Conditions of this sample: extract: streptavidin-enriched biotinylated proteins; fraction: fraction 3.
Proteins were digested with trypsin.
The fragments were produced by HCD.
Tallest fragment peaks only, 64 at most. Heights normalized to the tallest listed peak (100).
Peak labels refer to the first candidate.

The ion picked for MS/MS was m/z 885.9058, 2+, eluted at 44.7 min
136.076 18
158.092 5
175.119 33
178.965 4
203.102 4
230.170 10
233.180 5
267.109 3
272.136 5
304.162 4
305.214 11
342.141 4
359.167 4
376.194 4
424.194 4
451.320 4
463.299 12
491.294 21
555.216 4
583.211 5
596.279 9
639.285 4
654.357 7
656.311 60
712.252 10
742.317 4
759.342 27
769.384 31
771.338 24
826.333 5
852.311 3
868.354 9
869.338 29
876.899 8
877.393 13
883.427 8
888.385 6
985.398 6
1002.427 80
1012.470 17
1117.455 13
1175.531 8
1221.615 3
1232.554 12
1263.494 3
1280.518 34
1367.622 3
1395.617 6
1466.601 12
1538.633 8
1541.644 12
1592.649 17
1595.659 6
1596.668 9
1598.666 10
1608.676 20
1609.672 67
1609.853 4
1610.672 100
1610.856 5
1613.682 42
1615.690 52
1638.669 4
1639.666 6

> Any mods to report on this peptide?
Yes - a TMTpro tag on the N-terminus.

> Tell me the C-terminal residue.
Arginine [R].

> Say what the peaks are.
175.119: y1 +R, 376.194: y3 +SN, 596.279: y5 +GY, 759.342: y6 +Y, 888.385: y7 +E, 1002.427: y8 +N, 1117.455: y9 +D, 1280.518: y10 +Y, 491.294: b1 +[TMTpro]-W, 654.357: b2 +Y, 769.384: b3 +D, 883.427: b4 +N, 1012.470: b5 +E, 1175.531: b6 +Y, 1232.554: b7 +G, 1395.617: b8 +Y, 158.092: y1-NH3, 272.136: y2-NH3, 359.167: y3-NH3, 742.317: y6-NH3, 985.398: y8-NH3, 1263.494: y10-NH3, 463.299: a1, 1367.622: a8, 876.899: prec-H2O^2+, 877.393: prec-NH3^2+, 136.076: Y immonium, 305.214: intact tag

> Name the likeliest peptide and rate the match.
[TMTpro]-WYDNEYGYSNR
Probability correct: 99%

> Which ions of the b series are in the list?
b1, b2, b3, b4, b5, b6, b7 and b8.